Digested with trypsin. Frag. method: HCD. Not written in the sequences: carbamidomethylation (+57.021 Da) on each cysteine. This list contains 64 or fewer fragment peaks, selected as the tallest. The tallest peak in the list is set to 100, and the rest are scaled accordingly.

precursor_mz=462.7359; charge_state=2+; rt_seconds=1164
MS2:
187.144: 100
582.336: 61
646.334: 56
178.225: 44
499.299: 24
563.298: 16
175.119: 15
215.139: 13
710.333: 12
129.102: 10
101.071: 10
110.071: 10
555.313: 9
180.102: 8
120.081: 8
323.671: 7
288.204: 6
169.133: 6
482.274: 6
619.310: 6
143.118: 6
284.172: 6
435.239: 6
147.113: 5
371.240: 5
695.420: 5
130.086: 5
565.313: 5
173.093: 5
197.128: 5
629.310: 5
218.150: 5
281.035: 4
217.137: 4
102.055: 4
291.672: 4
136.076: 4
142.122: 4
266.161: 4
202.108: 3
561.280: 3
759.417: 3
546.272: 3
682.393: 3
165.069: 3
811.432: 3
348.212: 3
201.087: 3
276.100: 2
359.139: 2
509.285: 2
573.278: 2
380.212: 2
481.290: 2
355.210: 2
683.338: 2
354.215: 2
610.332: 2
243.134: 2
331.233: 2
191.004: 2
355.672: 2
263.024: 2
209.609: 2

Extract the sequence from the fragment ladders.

The precursor appears at m/z 462.7359 with charge 2+; its neutral mass is 923.457 Da.

y ions: C-terminus first, starting mass water plus a proton (19.018):
y1 175.119: +156.101 = R
y2 288.204: +113.085 = L/I
y3 435.239: +147.035 = M(+15.99)
y4 563.298: +128.059 = Q
y5 710.333: +147.035 = M(+15.99)
MH+ - last y ion: 214.13 = perhaps L/I + T (order unknown)

Result: [214.13]M(ox)QM(ox)LR, incomplete where a mass is shown. Each L may be isoleucine.

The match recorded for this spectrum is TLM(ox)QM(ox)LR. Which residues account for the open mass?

Gap 214.13 -> TL (214.132)
Total: 923.457 Da calculated, 923.457 Da from the precursor.

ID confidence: confident, 99%
Peak labels: 101.071 is Q immonium, 175.119 is y1, 187.144 is a2, 197.128 is b2-H2O, 215.139 is b2, 288.204 is y2, 323.671 is y5-CH4SO 2+, 355.672 is y5 2+, 371.240 is y3-CH4SO, 435.239 is y3, 499.299 is y4-CH4SO, 546.272 is y4-NH3, 563.298 is y4, 646.334 is y5-CH4SO, 710.333 is y5, 759.417 is y6-CH4SO